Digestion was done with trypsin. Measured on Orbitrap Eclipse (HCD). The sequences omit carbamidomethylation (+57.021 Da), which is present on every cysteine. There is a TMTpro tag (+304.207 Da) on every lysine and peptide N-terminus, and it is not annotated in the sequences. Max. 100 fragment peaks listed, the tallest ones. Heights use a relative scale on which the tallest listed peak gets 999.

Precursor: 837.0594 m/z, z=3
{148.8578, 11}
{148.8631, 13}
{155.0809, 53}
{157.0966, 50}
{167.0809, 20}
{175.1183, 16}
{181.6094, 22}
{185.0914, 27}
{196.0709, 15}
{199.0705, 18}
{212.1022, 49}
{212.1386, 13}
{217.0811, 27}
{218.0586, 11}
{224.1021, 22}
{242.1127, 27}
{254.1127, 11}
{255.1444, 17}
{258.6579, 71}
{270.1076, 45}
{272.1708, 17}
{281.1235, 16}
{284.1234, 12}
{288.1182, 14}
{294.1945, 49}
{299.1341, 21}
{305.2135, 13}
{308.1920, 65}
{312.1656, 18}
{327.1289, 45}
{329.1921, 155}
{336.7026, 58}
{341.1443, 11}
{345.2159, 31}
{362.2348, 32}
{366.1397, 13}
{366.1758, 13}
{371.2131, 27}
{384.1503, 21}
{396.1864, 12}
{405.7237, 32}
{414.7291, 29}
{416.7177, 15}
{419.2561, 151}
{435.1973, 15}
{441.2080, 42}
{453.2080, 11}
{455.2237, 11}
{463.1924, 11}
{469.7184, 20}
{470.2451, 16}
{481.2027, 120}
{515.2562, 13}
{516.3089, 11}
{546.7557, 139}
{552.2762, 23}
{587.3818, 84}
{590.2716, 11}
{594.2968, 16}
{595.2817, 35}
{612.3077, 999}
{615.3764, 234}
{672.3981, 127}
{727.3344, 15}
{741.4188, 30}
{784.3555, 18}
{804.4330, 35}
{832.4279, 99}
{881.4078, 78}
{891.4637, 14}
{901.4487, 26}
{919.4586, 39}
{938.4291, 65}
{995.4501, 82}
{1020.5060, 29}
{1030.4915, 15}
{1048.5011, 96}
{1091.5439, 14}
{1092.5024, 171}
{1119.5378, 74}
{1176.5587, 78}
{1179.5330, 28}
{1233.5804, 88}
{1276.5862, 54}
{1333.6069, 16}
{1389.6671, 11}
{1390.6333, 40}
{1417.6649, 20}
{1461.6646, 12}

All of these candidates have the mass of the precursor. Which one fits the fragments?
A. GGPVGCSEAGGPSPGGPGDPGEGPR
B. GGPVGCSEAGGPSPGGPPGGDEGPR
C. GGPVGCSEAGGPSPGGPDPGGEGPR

A - GGPVGCSEAGGPSPGGPGDPGEGPR. b and y ion matches: 32 for A, 29 for B and 30 for C.

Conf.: secure
Fragment assignments:
m/z 155.08: internal-GP
m/z 157.10: internal-VG
m/z 167.08: internal-PS-H2O
m/z 175.12: y1
m/z 185.09: internal-PS
m/z 199.07: internal-SE-H2O
m/z 212.10: internal-GGP
m/z 217.08: internal-SE
m/z 218.06: internal-GC
m/z 224.10: internal-GPS-H2O
m/z 242.11: internal-GPS
m/z 255.14: y2-NH3
m/z 270.11: internal-PGD
m/z 272.17: y2
m/z 284.12: internal-PGE
m/z 288.12: internal-SEA
m/z 299.13: internal-GGPS
m/z 305.21: tag ion
m/z 312.17: y3-NH3
m/z 327.13: internal-GPGD
m/z 329.19: y3
m/z 341.14: internal-PGEG
m/z 362.23: b1
m/z 366.18: internal-PGGPG
m/z 396.19: internal-PSPGG
m/z 419.26: b2
m/z 441.21: y9++
m/z 469.72: y10++
m/z 481.20: internal-PGGPGD
m/z 515.26: y5
m/z 516.31: b3
m/z 546.76: y12++
m/z 587.38: a4
m/z 590.27: y13++
m/z 594.30: y6-H2O
m/z 595.28: y6-NH3
m/z 612.31: y6
m/z 615.38: b4
m/z 672.40: b5
m/z 727.33: y7
m/z 784.36: y8
m/z 804.43: a6
m/z 832.43: b6
m/z 881.41: y9
m/z 891.46: a7
m/z 901.45: b7-H2O
m/z 919.46: b7
m/z 938.43: y10
m/z 995.45: y11
m/z 1020.51: a8
m/z 1030.49: b8-H2O
m/z 1048.50: b8
m/z 1091.54: a9
m/z 1092.50: y12
m/z 1119.54: b9
m/z 1176.56: b10
m/z 1179.53: y13
m/z 1233.58: b11
m/z 1276.59: y14
m/z 1333.61: y15
m/z 1389.67: a13
m/z 1390.63: y16
m/z 1417.66: b13
m/z 1461.66: y17